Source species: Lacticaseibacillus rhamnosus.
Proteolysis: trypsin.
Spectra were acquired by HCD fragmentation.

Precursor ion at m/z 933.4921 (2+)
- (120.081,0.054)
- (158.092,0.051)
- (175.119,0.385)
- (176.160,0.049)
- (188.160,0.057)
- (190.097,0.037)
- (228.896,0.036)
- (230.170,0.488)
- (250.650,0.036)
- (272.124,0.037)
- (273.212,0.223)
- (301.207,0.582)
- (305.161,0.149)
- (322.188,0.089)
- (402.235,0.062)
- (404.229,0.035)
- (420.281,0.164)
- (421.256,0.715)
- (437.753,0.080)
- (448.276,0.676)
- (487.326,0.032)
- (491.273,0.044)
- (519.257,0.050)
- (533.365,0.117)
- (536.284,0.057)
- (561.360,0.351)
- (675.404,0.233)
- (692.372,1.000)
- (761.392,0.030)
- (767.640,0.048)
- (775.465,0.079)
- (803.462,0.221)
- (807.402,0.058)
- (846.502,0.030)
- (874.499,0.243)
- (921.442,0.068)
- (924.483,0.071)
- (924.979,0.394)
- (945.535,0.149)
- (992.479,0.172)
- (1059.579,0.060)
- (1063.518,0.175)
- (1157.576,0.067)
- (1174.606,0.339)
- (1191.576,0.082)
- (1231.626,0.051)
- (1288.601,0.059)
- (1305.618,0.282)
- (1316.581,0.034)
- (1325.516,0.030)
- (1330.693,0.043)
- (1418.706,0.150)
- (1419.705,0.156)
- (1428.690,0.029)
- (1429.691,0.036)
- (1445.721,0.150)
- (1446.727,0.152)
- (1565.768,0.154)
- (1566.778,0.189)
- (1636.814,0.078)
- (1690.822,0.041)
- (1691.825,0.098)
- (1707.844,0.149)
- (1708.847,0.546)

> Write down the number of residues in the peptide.
Length: 15 residues.

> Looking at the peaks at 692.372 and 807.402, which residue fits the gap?
A gap of 115.030 fits aspartate (D), residue mass 115.027.

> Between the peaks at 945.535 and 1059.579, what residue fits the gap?
Gap of 114.044 observed, consistent with residue mass 114.043 for asparagine (N).

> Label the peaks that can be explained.
ion	m/z
F immonium	120.08
y1-NH3	158.09
y1	175.12
intact tag	230.17
int DGV	272.12
a1	273.21
b1	301.21
y2-NH3	305.16
y2	322.19
y3-NH3	404.23
a2	420.28
y3	421.26
b2	448.28
y4-NH3	519.26
a3	533.37
y4	536.28
b3	561.36
b4	675.40
y6	692.37
a5	775.47
b5	803.46
y7	807.40
a6	846.50
b6	874.50
y8	921.44
precursor-H2O^2+	924.48
precursor-NH3^2+	924.98
b7	945.54
y9	992.48
b8	1059.58
y10	1063.52
b9-NH3	1157.58
b9	1174.61
y11	1191.58
b10	1231.63
y12-NH3	1288.60
y12	1305.62
b11	1330.69
y13	1418.71
y13 isotope	1419.71
b12-NH3	1428.69
b12-NH3 isotope	1429.69
b12	1445.72
b12 isotope	1446.73
y14	1565.77
y14 isotope	1566.78

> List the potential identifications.
(tmt)-AFINQAANDGVDVFR
Conf.: secure

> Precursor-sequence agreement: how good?
Error +3.3 ppm vs. calculated m/z 933.4890.

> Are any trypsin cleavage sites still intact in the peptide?
None present.

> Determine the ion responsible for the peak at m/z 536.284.
Ion y4 is the peak at m/z 536.284: the last 4 residues (DVFR), charge 1+.

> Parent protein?
Pyruvate carboxylase (CYJ91_02640, A0AAP8J2V9), residues 626 to 640; number of other genes with the same peptide: 3.